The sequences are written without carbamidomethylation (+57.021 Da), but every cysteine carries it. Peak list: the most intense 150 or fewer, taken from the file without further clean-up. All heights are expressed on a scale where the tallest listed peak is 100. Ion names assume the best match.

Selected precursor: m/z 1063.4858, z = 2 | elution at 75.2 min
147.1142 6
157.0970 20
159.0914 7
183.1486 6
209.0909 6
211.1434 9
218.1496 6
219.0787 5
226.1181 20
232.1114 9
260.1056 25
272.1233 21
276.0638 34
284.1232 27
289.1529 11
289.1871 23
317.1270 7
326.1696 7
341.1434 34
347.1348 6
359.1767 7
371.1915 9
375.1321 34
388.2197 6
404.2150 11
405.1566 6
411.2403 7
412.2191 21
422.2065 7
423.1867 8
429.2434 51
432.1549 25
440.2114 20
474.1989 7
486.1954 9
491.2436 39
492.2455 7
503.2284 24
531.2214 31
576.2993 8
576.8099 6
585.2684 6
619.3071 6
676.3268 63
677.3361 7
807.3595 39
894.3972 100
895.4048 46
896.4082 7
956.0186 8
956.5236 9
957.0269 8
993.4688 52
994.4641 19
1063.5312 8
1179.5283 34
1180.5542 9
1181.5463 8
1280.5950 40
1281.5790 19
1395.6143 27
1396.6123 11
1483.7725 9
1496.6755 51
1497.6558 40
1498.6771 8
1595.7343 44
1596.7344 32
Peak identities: nothing assigned
Top candidate: not identified

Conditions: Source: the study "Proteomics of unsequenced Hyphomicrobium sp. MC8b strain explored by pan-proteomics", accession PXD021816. The sample originates from Hyphomicrobium sp. MC8b. The enzyme used for digestion was trypsin. Measured on Q Exactive HF.